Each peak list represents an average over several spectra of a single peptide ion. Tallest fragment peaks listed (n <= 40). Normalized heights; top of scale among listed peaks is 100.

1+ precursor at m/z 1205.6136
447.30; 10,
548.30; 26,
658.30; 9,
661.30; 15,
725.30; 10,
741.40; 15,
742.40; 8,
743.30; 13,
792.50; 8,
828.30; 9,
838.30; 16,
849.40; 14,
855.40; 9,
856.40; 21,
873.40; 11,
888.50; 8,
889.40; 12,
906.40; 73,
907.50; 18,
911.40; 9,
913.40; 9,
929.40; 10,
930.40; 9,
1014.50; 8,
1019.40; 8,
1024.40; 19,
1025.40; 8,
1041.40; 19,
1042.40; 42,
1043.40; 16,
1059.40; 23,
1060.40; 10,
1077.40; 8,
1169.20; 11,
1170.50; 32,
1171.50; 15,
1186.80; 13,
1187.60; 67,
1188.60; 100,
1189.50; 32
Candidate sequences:
  WLGGMLTNWK: near certain, 99%
Elemental formula: C57H84N14O13S | Organism: Escherichia coli
Marked peaks:
447.30; 10 y3,
548.30; 26 y4,
658.30; 9 b6,
661.30; 15 y5,
725.30; 10 ?,
741.40; 15 b7-H2O,
742.40; 8 b7-H2O M+1,
743.30; 13 ?,
792.50; 8 y6,
828.30; 9 ?,
838.30; 16 ?,
849.40; 14 y7,
855.40; 9 b8-H2O,
856.40; 21 ?,
873.40; 11 b8,
888.50; 8 ?,
889.40; 12 y8-NH3,
906.40; 73 y8,
907.50; 18 y8 M+1,
911.40; 9 ?,
913.40; 9 ?,
929.40; 10 ?,
930.40; 9 ?,
1014.50; 8 ?,
1019.40; 8 ?,
1024.40; 19 ?,
1025.40; 8 ?,
1041.40; 19 b9-H2O,
1042.40; 42 b9-NH3,
1043.40; 16 b9-NH3 M+1,
1059.40; 23 b9,
1060.40; 10 b9 M+1,
1077.40; 8 ?,
1169.20; 11 ?,
1170.50; 32 ?,
1171.50; 15 ?,
1186.80; 13 ?,
1187.60; 67 precursor-H2O,
1188.60; 100 precursor-NH3,
1189.50; 32 ?

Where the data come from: This sample is of Escherichia coli origin. Fragmented using CID. Fragment m/z values are accurate only to about 0.5.